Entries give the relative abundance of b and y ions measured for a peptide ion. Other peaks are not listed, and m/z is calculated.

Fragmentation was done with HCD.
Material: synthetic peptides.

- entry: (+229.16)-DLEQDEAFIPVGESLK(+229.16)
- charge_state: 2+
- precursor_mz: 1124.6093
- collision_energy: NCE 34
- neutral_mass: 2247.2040
peak_mz | rel. int. | Ion
345.197 | 150 | b_1
376.276 | 220 | y_1
458.281 | 70 | b_2
489.360 | 60 | y_2
576.392 | 150 | y_3
587.324 | 130 | b_3
705.434 | 30 | y_4
715.382 | 90 | b_4
762.456 | 150 | y_5
830.409 | 270 | b_5
861.524 | 40 | y_6
958.577 | 1000 | y_7
1030.489 | 250 | b_7
1071.661 | 120 | y_8
1177.557 | 440 | b_8
1218.729 | 80 | y_9
1289.767 | 60 | y_10
1290.641 | 460 | b_9
1418.809 | 90 | y_11
END

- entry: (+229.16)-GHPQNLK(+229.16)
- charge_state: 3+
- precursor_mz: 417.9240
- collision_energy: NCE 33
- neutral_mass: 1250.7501
peak_mz | rel. int. | Ion
212.629 | 50 | b_2++
287.192 | 170 | b_1
325.185 | 160 | b_4++
366.234 | 30 | y_4++
376.276 | 410 | y_1
382.206 | 100 | b_5++
414.761 | 280 | y_5++
424.251 | 1000 | b_2
438.748 | 20 | b_6++
489.360 | 210 | y_2
603.403 | 520 | y_3
731.461 | 90 | y_4
828.514 | 20 | y_5
END

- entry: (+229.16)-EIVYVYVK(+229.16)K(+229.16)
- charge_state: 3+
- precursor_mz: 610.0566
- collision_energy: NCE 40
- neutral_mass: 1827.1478
peak_mz | rel. int. | Ion
359.213 | 1000 | b_1
367.270 | 60 | y_2++
376.276 | 470 | y_1
416.805 | 120 | y_3++
472.297 | 790 | b_2
498.336 | 250 | y_4++
547.871 | 170 | y_5++
571.365 | 810 | b_3
629.402 | 310 | y_6++
678.936 | 260 | y_7++
726.947 | 90 | b_8++
733.534 | 300 | y_2
734.429 | 750 | b_4
832.602 | 200 | y_3
833.497 | 450 | b_5
995.665 | 420 | y_4
996.560 | 240 | b_6
1094.734 | 210 | y_5
1095.629 | 150 | b_7
1257.797 | 220 | y_6
1356.865 | 60 | y_7
END

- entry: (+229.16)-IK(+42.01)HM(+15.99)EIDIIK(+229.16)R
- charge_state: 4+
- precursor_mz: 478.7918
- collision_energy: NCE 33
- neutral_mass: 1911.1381
peak_mz | rel. int. | Ion
175.119 | 160 | y_1
257.184 | 10 | b_2++
266.692 | 10 | y_2++
323.234 | 30 | y_3++
325.713 | 690 | b_3++
343.254 | 100 | b_1
379.776 | 1000 | y_4++
399.231 | 200 | b_4++
421.583 | 30 | y_8+++
437.290 | 250 | y_5++
463.752 | 180 | b_5++
467.269 | 60 | y_9+++
493.832 | 470 | y_6++
513.360 | 490 | b_2
520.294 | 40 | b_6++
523.971 | 30 | y_10+++
558.353 | 840 | y_7++
577.807 | 220 | b_7++
580.016 | 40 | b_10+++
631.871 | 330 | y_8++
650.419 | 200 | b_3
700.400 | 30 | y_9++
873.572 | 10 | y_5
END

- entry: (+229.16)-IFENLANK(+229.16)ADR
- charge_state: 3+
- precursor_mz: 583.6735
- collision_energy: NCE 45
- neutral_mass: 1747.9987
peak_mz | rel. int. | Ion
175.119 | 1000 | y_1
181.095 | 20 | y_3++
290.146 | 40 | y_2
343.254 | 430 | b_1
361.183 | 60 | y_3
416.746 | 20 | y_5++
452.264 | 40 | y_6++
490.323 | 250 | b_2
508.806 | 20 | y_7++
565.828 | 60 | y_8++
619.365 | 330 | b_3
630.349 | 40 | y_9++
703.883 | 80 | y_10++
718.441 | 20 | y_4
733.408 | 400 | b_4
787.951 | 60 | b_10++
832.484 | 30 | y_5
846.492 | 70 | b_5
903.521 | 50 | y_6
917.529 | 40 | b_6
1016.605 | 20 | y_7
1031.572 | 20 | b_7
1130.648 | 30 | y_8
1259.691 | 20 | y_9
1406.759 | 20 | y_10
END

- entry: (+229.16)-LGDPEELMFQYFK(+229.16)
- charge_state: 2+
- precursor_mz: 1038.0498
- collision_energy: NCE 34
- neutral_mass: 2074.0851
peak_mz | rel. int. | Ion
343.254 | 110 | b_1
376.276 | 160 | y_1
400.276 | 50 | b_2
515.303 | 1000 | b_3
523.344 | 130 | y_2
686.407 | 120 | y_3
741.398 | 50 | b_5
814.466 | 70 | y_4
870.441 | 90 | b_6
961.534 | 80 | y_5
983.525 | 70 | b_7
1092.575 | 50 | y_6
1114.565 | 60 | b_8
1205.659 | 40 | y_7
1261.634 | 30 | b_9
1334.702 | 20 | y_8
1389.692 | 30 | b_10
1560.797 | 150 | y_10
END

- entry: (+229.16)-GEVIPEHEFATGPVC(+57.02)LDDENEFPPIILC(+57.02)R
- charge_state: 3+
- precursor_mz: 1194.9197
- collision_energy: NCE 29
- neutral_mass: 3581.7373
peak_mz | rel. int. | Ion
175.119 | 64 | y_1
335.150 | 64 | y_2
416.234 | 43 | b_2
434.757 | 43 | y_7++
448.234 | 149 | y_3
496.274 | 170 | b_7++
515.303 | 149 | b_3
560.795 | 511 | b_8++
628.387 | 532 | b_4
634.330 | 340 | b_9++
669.848 | 277 | b_10++
720.372 | 85 | b_11++
748.883 | 149 | b_12++
771.455 | 149 | y_6
797.409 | 43 | b_13++
846.943 | 149 | b_14++
854.482 | 213 | b_6
868.507 | 1000 | y_7
926.959 | 85 | b_15++
983.501 | 64 | b_16++
991.541 | 128 | b_7
1015.576 | 234 | y_8
1041.014 | 106 | b_17++
1098.528 | 106 | b_18++
1120.584 | 149 | b_8
1144.618 | 85 | y_9
1220.070 | 64 | b_20++
1258.661 | 128 | y_10
1267.652 | 106 | b_9
1284.592 | 170 | b_21++
1338.689 | 128 | b_10
1358.126 | 170 | b_22++
1387.704 | 128 | y_11
1439.737 | 64 | b_11
1496.758 | 85 | b_12
1502.731 | 128 | y_12
1617.758 | 128 | y_13
1692.879 | 21 | b_14
1730.842 | 85 | y_14
1890.872 | 85 | y_15
END